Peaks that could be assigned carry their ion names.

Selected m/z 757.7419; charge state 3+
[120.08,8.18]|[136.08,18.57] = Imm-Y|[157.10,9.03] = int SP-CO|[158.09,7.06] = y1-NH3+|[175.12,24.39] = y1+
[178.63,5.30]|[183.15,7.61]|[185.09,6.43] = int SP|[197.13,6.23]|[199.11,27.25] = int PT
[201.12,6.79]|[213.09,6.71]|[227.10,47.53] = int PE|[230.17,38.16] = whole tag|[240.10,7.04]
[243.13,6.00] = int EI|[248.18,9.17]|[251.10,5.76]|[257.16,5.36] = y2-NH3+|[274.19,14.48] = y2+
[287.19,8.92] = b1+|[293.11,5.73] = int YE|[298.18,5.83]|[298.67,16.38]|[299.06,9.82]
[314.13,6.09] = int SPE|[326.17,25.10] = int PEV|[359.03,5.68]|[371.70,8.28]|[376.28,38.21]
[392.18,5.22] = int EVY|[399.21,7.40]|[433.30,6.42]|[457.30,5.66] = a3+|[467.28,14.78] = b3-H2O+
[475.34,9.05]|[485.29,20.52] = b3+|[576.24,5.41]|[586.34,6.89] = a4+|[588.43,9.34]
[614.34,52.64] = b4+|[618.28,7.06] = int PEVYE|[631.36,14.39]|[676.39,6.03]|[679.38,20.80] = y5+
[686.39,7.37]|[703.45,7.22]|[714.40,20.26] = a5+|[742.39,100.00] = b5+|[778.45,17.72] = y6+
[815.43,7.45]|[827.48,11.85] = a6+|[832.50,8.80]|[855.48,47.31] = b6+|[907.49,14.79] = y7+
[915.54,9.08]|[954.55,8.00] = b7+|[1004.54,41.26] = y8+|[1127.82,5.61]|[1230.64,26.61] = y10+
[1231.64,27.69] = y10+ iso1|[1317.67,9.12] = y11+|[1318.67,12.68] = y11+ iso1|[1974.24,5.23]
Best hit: [+229.1629]-GPTEQLVSPEPEVYEIVR, 0.99
Formula: C99[13C]4H164N23[15N]O33; Precursor mass error: +1.8 ppm; Cleavages seen: 13 of 17; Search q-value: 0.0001; Protein match: Protein phosphatase 1B (Ppm1b, P36993); Location: 214-231; Protein's organism: Mus musculus; Neutral mass: 2270.204 Da

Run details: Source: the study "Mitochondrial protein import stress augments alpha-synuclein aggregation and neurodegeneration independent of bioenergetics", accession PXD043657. This sample is of Mus musculus origin. Recorded for this sample: material: spinal cord, Triton X-100 insoluble fraction; extract: 0.5% Triton X-100 insoluble fraction. The digest was prepared with trypsin. MS instrument: Orbitrap Fusion Lumos.